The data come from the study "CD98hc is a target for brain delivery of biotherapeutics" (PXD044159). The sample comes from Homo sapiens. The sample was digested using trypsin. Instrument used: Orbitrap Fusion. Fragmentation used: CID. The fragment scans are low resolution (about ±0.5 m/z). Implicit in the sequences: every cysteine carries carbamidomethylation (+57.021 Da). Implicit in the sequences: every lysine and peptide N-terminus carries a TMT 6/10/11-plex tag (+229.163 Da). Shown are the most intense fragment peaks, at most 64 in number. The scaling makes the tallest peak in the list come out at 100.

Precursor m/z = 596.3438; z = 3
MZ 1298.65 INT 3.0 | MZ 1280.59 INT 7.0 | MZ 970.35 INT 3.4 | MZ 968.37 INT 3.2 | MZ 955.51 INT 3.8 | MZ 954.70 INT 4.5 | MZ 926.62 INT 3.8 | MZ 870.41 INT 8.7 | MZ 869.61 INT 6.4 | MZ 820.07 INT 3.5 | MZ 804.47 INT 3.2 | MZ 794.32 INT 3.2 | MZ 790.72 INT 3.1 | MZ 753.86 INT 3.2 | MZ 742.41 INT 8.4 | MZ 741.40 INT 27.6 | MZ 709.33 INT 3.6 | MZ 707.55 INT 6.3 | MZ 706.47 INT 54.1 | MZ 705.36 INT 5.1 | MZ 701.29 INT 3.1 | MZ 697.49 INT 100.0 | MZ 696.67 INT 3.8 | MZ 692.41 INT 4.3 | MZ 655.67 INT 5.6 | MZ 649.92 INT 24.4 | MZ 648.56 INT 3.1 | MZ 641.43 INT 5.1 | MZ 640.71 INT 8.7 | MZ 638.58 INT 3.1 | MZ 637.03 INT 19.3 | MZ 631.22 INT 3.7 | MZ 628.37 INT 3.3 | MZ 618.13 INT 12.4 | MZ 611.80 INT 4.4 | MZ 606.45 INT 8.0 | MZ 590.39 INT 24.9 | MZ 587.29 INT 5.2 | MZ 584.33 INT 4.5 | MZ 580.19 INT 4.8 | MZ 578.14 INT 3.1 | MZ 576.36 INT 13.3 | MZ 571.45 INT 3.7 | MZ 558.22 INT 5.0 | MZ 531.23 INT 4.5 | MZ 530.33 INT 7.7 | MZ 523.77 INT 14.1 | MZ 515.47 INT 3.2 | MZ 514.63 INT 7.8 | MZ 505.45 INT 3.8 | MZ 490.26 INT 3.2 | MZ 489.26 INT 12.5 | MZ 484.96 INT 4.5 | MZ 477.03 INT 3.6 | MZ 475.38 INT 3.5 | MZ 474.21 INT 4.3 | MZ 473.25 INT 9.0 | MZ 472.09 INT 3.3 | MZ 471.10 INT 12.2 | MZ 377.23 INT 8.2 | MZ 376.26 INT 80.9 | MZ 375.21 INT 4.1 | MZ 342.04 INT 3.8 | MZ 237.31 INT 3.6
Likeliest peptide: EVLGLPDEESIK
Confidence: confident, 99%
Theoretical neutral mass: 1786.0130 Da; Precursor mass error: -1.9 ppm; Cleavages seen: 6 of 11; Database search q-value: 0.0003; Protein match: ABC-type organic anion transporter ABCA8 (ABCA8, O94911); Order not shown by the fragments: E1-G4, P6-E8
Fragment matches:
b11-H2O++: 697.49
y1: 376.26
b11++: 706.47
b5: 741.40
prec-H2O+++: 590.39
b10++: 649.92
y7++: 523.77
y3: 576.36
y2: 489.26
b10-H2O++: 640.71
b5 13C: 742.41
y1 13C: 377.23
b9++: 606.45
b10-H2O: 1280.59
y4: 705.36
y8++: 580.19
b4: 628.37
y2 13C: 490.26
b10: 1298.65